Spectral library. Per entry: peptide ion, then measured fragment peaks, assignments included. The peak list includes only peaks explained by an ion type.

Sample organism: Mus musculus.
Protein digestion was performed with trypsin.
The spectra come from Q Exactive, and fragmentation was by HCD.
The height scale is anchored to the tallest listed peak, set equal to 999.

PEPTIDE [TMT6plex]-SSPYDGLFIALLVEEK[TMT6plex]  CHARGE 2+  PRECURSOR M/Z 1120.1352
mz 120.081 abund 204 (imm. F)
mz 230.171 abund 999 (whole tag)
mz 289.208 abund 98 (a1)
mz 317.203 abund 246 (b1)
mz 376.150 abund 44 (int(PYD))
mz 376.240 abund 214 (a2)
mz 376.276 abund 514 (y1)
mz 386.224 abund 39 (b2-18)
mz 404.235 abund 292 (b2)
mz 505.319 abund 206 (y2)
mz 634.362 abund 256 (y3)
mz 636.359 abund 27 (a4)
mz 664.352 abund 32 (b4)
mz 733.429 abund 174 (y4)
mz 779.378 abund 601 (b5)
mz 836.400 abund 125 (b6)
mz 846.517 abund 121 (y5)
mz 949.481 abund 178 (b7)
mz 959.594 abund 30 (y6)
mz 1030.641 abund 54 (y7)
mz 1096.550 abund 144 (b8)
mz 1209.637 abund 38 (b9)
mz 1280.674 abund 91 (b10)
ID confidence: 0.99

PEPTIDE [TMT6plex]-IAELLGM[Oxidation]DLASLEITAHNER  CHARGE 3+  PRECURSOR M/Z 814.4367
mz 110.072 abund 166 (imm. H)
mz 173.129 abund 140 (int(SL-28))
mz 175.119 abund 203 (y1)
mz 197.129 abund 42 (int(IT-18))
mz 201.123 abund 188 (int(SL))
mz 205.064 abund 175 (int(GM[Oxidation]))
mz 209.103 abund 47 (int(AH))
mz 215.139 abund 70 (int(IT))
mz 229.118 abund 59 (int(DL))
mz 230.170 abund 229 (whole tag)
mz 243.134 abund 70 (int(EL))
mz 252.109 abund 65 (int(HN))
mz 263.070 abund 162 (int(M[Oxidation]D))
mz 278.135 abund 60 (y4(2+))
mz 304.162 abund 39 (y2)
mz 315.259 abund 105 (a1)
mz 320.091 abund 520 (int(GM[Oxidation]D))
mz 330.166 abund 43 (int(SLE))
mz 343.254 abund 199 (b1)
mz 364.178 abund 35 (y6(2+))
mz 401.178 abund 44 (y3-17)
mz 414.292 abund 149 (b2)
mz 418.205 abund 144 (y3)
mz 433.175 abund 147 (int(LGM[Oxidation]D))
mz 515.339 abund 61 (a3)
mz 538.237 abund 52 (y4-17)
mz 543.334 abund 707 (b3)
mz 555.264 abund 208 (y4)
mz 626.300 abund 223 (y5)
mz 628.424 abund 73 (a4)
mz 638.408 abund 70 (b4-18)
mz 656.418 abund 999 (b4)
mz 727.348 abund 372 (y6)
mz 741.509 abund 41 (a5)
mz 751.492 abund 39 (b5-18)
mz 769.502 abund 756 (b5)
mz 826.524 abund 421 (b6)
mz 840.433 abund 242 (y7)
mz 951.466 abund 50 (y8-18)
mz 969.475 abund 229 (y8)
mz 973.557 abund 35 (b7)
mz 1024.587 abund 199 (b8-64)
mz 1082.559 abund 90 (y9)
mz 1088.586 abund 193 (b8)
mz 1169.593 abund 168 (y10)
mz 1240.629 abund 106 (y11)
ID confidence: 0.99

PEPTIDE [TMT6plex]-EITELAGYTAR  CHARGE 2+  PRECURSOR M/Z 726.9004
mz 102.056 abund 54 (imm. E)
mz 112.088 abund 87 (imm. R-17)
mz 136.076 abund 524 (imm. Y)
mz 145.098 abund 67 (int(TA-28))
mz 158.093 abund 258 (y1-17)
mz 173.093 abund 113 (int(TA))
mz 175.119 abund 570 (y1)
mz 229.129 abund 103 (y2-17)
mz 230.171 abund 999 (whole tag)
mz 246.156 abund 111 (y2)
mz 330.178 abund 89 (y3-17)
mz 331.218 abund 491 (a1)
mz 347.204 abund 58 (y3)
mz 359.213 abund 904 (b1)
mz 444.302 abund 108 (a2)
mz 472.297 abund 286 (b2)
mz 555.336 abund 54 (b3-18)
mz 567.290 abund 67 (y5)
mz 573.344 abund 158 (b3)
mz 638.327 abund 107 (y6)
mz 674.392 abund 107 (a4)
mz 684.378 abund 55 (b4-18)
mz 702.388 abund 607 (b4)
mz 751.410 abund 211 (y7)
mz 815.473 abund 285 (b5)
mz 880.453 abund 69 (y8)
mz 886.510 abund 193 (b6)
mz 943.531 abund 409 (b7)
mz 981.501 abund 174 (y9)
mz 1078.600 abund 55 (a8)
mz 1094.585 abund 203 (y10)
mz 1106.592 abund 52 (b8)
mz 1207.639 abund 47 (b9)
ID confidence: 0.99

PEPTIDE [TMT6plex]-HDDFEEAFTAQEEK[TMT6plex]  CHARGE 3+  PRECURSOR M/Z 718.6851
mz 101.071 abund 81 (imm. Q)
mz 102.055 abund 174 (imm. E)
mz 110.072 abund 117 (imm. H)
mz 120.081 abund 999 (imm. F)
mz 145.097 abund 102 (int(TA-28))
mz 155.082 abund 57 (int(TA-18))
mz 173.092 abund 114 (int(TA))
mz 183.077 abund 101 (int(EA-18))
mz 200.103 abund 66 (int(AQ))
mz 201.087 abund 83 (int(EA))
mz 230.170 abund 690 (whole tag)
mz 231.113 abund 170 (int(FT-18))
mz 241.082 abund 175 (int(EE-18))
mz 249.124 abund 86 (int(FT))
mz 259.093 abund 65 (int(EE))
mz 277.118 abund 48 (int(FE))
mz 299.145 abund 373 (b3(2+))
mz 312.119 abund 90 (int(EEA-18))
mz 330.129 abund 76 (int(EEA))
mz 367.229 abund 102 (b1)
mz 372.679 abund 180 (b4(2+))
mz 372.708 abund 146 (y4-18(2+))
mz 376.276 abund 676 (y1)
mz 437.201 abund 404 (b5(2+))
mz 482.256 abund 132 (b2)
mz 487.308 abund 113 (y2-18)
mz 492.717 abund 80 (b6-18(2+))
mz 501.722 abund 615 (b6(2+))
mz 505.319 abund 589 (y2)
mz 528.236 abund 79 (b7-18(2+))
mz 537.240 abund 232 (b7(2+))
mz 597.283 abund 721 (b3)
mz 616.350 abund 110 (y3-18)
mz 634.361 abund 399 (y3)
mz 744.351 abund 231 (b4)
mz 744.411 abund 60 (y4-18)
mz 762.420 abund 137 (y4)
mz 833.457 abund 128 (y5)
mz 873.394 abund 228 (b5)
mz 1002.438 abund 207 (b6)
mz 1073.474 abund 140 (b7)
ID confidence: 0.99